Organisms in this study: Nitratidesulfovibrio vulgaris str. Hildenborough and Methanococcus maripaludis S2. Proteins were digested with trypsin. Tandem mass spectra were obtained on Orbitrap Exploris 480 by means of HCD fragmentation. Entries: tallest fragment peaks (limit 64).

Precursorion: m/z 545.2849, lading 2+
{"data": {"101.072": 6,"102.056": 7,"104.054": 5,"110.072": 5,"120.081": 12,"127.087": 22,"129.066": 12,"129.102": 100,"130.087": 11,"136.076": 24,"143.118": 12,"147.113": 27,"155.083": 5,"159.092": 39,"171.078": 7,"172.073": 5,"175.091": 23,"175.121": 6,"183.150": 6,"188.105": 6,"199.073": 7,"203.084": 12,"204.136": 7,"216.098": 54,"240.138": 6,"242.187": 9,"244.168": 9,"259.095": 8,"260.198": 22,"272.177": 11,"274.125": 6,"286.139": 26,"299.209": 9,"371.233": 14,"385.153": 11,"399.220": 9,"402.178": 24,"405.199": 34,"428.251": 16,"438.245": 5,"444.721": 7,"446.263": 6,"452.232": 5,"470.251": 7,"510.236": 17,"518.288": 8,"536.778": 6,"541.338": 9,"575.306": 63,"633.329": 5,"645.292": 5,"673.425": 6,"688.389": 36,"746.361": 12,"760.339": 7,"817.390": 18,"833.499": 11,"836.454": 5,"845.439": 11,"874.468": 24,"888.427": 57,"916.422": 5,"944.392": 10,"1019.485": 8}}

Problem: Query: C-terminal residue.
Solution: E = glutamate.

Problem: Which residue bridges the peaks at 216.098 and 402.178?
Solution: The interval measures 186.080 and matches tryptophan (W), residue mass 186.079.

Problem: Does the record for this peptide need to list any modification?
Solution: None to report.

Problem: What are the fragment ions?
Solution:
imm. E	102.056
imm. W	159.092
a2	188.105
b2-NH3	199.073
b2	216.098
y2-H2O	259.095
GLK internal	299.209
LKE internal	371.233
b3-NH3	385.153
b3	402.178
y3	405.199
GLKE internal	428.251
y4	518.288
y5	575.306
y6	688.389
y7	874.468

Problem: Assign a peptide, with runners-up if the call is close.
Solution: TNWIGLKEE
ID confidence: 99%
Alternative assignments: none

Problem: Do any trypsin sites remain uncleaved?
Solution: 1 in total, after K7.

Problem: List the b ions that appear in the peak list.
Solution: b2 and b3.